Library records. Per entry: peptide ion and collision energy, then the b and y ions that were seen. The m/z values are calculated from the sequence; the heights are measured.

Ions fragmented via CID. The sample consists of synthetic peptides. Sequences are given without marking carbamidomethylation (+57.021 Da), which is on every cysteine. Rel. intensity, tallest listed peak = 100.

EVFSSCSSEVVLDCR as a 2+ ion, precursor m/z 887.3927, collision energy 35
335.1496 56 y2
376.1867 3 b3
445.7237 5 y7^2
450.1765 49 y3
463.2187 2 b4
532.7557 7 y9^2
550.2507 2 b5
563.2606 100 y4
612.7710 22 y10^2
656.2870 5 y11^2
662.3290 90 y5
699.8030 4 y12^2
710.2814 5 b6
761.3975 41 y6
773.3372 53 y13^2
797.3134 6 b7
822.8715 3 y14^2
890.4400 1 y7
977.4720 36 y8
1013.3881 14 b9
1064.5040 51 y9
1112.4564 29 b10
1211.5249 42 b11
1224.5348 29 y10
1311.5668 21 y11
1324.6089 27 b12
1398.5988 20 y12
1439.6359 10 b13
1545.6672 3 y13
1599.6665 3 b14

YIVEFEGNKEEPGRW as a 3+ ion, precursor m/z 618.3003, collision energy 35
258.1399 3 y4^2
277.1547 7 b2
376.2231 2 b3
387.1825 2 y6^2
451.2299 1 y7^2
505.2657 3 b4
508.2514 1 y8^2
515.2725 15 y4
536.7621 4 y9^2
540.7717 3 b9^2
601.2834 10 y10^2
605.2930 3 b10^2
644.3151 4 y5
652.3341 3 b5
669.8143 7 b11^2
674.8177 12 y11^2
718.3406 2 b12^2
739.3389 17 y12^2
746.8514 3 b13^2
773.3577 2 y6
781.3767 3 b6
788.8732 100 y13^2
824.9019 2 b14^2
845.4152 5 y14^2

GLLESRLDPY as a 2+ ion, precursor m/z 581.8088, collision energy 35
279.1339 78 y2
284.1969 3 b3
375.6927 5 y6^2
385.2320 1 b7^2
394.1609 12 y3
413.2395 3 b4
491.2718 8 b9^2
496.7560 18 y8^2
500.2715 3 b5
507.2449 9 y4
553.2980 7 y9^2
656.3726 6 b6
663.3461 3 y5
750.3781 8 y6
769.4567 15 b7
879.4207 8 y7
884.4836 100 b8
992.5048 3 y8

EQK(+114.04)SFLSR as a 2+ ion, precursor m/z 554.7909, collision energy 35
175.1190 14 y1
258.1085 9 b2
261.6554 7 y4^2
262.1510 68 y2
305.1714 1 y5^2
367.6770 2 b5^2
375.2350 45 y3
424.2191 2 b6^2
426.2403 56 y6^2
467.7351 3 b7^2
490.2696 12 y7^2
500.2463 25 b3
522.3035 54 y4
587.2784 1 b4
609.3355 100 y5
734.3468 2 b5
847.4308 5 b6
851.4734 34 y6
934.4629 2 b7
979.5320 2 y7

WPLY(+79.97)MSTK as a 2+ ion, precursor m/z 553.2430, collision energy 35
248.1605 3 y2
284.1393 11 b2
335.1925 6 y3
397.2234 8 b3
411.6770 8 y6^2
460.2034 82 y7^2
466.2330 11 y4
640.2531 4 b4
709.2626 60 y5
771.2936 2 b5
822.3467 66 y6
858.3256 1 b6
919.3995 100 y7
959.3733 5 b7

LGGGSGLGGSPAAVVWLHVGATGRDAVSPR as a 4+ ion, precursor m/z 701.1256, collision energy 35
286.4911 1 y8^3
343.8527 2 y10^3
372.1878 5 b5
395.8827 1 y12^3
400.7223 2 y7^2
429.2092 3 b6
441.5690 5 y13^3
479.2637 4 y14^3
479.7569 2 y9^2
515.2755 2 y10^2
529.3093 3 y5
542.2933 9 b7
543.7861 11 y11^2
574.3129 6 y16^3
593.3204 10 y12^2
599.3148 3 b8
607.3357 5 y17^3
631.0148 4 y18^3
644.3362 10 y6
654.6938 14 y19^3
656.3362 6 b9
661.8499 33 y13^2
687.0447 76 y20^3
716.0554 18 y21^3
718.3918 17 y14^2
720.0554 2 b24^3
735.0626 28 y22^3
743.3682 7 b10
754.0697 100 y23^3
758.3977 5 b25^3
782.0767 5 b26^3
791.7644 21 y24^3
800.4373 3 y7
808.9308 6 b18^2
810.7715 11 y25^3
811.4315 62 y15^2
815.0995 5 b27^3
839.7822 13 y26^3
840.4210 7 b11
844.1102 5 b28^3
857.4588 5 y8
858.4650 10 b19^2
860.9657 18 y16^2
877.7965 5 y28^3
886.9758 2 b20^2
896.8036 6 y29^3
910.4999 22 y17^2
911.4581 9 b12
922.4943 3 b21^2
946.0185 10 y18^2
958.5065 2 y9
973.0181 2 b22^2
981.5370 4 y19^2
982.4952 6 b13
1001.5289 3 b23^2
1030.0635 25 y20^2
1073.5795 2 y21^2
1081.5636 4 b14
1086.5651 1 y11
1102.0902 2 y22^2
1130.6010 5 y23^2
1180.6321 3 b15